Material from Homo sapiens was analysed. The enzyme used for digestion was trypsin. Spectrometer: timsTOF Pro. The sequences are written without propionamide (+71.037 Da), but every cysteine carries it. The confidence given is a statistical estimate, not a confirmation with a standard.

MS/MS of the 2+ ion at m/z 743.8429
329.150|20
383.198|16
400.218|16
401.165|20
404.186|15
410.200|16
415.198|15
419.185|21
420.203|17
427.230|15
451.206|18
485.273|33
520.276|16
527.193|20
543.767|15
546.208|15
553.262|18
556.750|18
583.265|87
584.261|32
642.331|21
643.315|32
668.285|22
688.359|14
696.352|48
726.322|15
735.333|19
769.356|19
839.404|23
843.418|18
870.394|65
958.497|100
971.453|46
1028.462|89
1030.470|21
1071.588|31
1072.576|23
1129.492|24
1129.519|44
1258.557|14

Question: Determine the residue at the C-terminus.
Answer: Arginine (R)

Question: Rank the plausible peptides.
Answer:
1. DLETGTCIYMNR (99%)

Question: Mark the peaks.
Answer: y3 at 420.203 | y4 at 583.265 | y5 at 696.352 | y6 at 870.394 | y7 at 971.453 | y8 at 1028.462 | y9 at 1129.519 | y10 at 1258.557 | y9-NH3^2 at 556.750 | parent-NH3^2 at 735.333

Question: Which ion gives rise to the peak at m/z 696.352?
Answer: The signal at m/z 696.352 corresponds to y5, namely the last 5 residues (IYMNR), charge 1+.

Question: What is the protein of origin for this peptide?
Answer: Clathrin heavy chain 1 (CLTC, Q00610), residues 286 to 297.

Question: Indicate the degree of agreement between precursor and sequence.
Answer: Against the calculated m/z of 743.8369, the error is +8.1 ppm.